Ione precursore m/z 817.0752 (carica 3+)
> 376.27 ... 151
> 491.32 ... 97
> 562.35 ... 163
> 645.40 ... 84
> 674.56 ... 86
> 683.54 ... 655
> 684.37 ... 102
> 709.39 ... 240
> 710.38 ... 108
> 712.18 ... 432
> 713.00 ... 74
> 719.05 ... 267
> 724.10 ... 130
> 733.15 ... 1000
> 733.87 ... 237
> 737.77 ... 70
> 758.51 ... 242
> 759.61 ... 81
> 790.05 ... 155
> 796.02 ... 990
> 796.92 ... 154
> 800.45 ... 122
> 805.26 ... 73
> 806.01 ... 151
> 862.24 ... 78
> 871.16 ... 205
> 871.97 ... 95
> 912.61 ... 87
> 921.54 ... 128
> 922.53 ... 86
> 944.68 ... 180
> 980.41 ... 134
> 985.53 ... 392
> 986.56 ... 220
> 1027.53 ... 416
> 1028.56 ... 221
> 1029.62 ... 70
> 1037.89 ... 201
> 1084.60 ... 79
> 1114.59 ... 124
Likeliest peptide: [+229.1629]-LEYNYN[+0.9840]SHNVYIM[+15.9949]ADK[+229.1629]
Estimated probability: 90%
Competing matches: [+229.1629]-LEYN[+0.9840]YNSHNVYIM[+15.9949]ADK[+229.1629] - 5%
Modifications: a TMT 6/10/11-plex tag on the N-terminus, deamidation on N6, oxidation on M13 and a TMT 6/10/11-plex tag on K16
Monoisotopic mass: 2448.2037 Da
Precursor mass error: +0.0 ppm
Explained intensity: 62%
Cleavages seen: 9 of 15
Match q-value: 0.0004
Organism: Aequorea victoria
Order not shown by the fragments: L1-Y5, H8-N9, Y11-I12
Interpreted peaks, assuming the first: 376.27 is y_1; 491.32 is y_2; 562.35 is y_3; 674.56 is b_9-H2O++; 683.54 is b_9++; 709.39 is y_4; 710.38 is y_4 isotope; 712.18 is y_10++; 724.10 is b_10-H2O++; 733.15 is b_10++; 871.16 is b_12++; 912.61 is b_5; 944.68 is b_13++; 980.41 is b_14++ or y_14-H2O++; 985.53 is y_6; 986.56 is y_6 isotope; 1027.53 is b_6; 1028.56 is b_6 isotope; 1037.89 is b_15++; 1084.60 is y_7; 1114.59 is b_7

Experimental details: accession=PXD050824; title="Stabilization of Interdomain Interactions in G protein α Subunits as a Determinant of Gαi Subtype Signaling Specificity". Sample source (organism): Homo sapiens. Proteins were cut into peptides with trypsin. Tandem mass spectra were obtained on Orbitrap Fusion by means of CID fragmentation. Expect fragment mass errors of up to 0.5 m/z.